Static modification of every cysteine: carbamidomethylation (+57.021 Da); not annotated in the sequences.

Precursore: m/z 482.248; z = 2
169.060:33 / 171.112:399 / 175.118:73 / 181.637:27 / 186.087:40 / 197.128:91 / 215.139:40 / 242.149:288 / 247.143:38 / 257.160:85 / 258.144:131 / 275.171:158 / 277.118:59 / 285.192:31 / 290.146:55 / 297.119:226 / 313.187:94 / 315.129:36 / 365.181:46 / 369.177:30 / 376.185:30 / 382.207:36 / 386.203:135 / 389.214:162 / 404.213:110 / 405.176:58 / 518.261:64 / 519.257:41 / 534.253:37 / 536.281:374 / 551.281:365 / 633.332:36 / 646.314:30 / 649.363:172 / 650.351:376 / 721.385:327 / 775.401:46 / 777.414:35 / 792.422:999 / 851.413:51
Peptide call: EGQIFVDR
Chance of being right: 99%
Calculated monoisotopic mass: 962.4821 Da | Explained intensity: 22% | Backbone bonds with an ion: 6 of 7 | Taxon: Saccharomyces cerevisiae | Observed mass: 962.481 Da | Termini: one end was not made by the enzyme | Order not fixed by the main ion series: E1-G2
Ions assigned: 536.281: y4 | 297.119: b3-18 | 649.363: y5 | 389.214: y3 | 175.118: y1 | 290.146: y2 | 519.257: y4-17 | 315.129: b3 | 777.414: y6 | 169.060: b2-18

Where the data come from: The sample is from Saccharomyces cerevisiae. Proteins were cut into peptides with trypsin. The instrument was Orbitrap Eclipse, and the fragmentation method was HCD.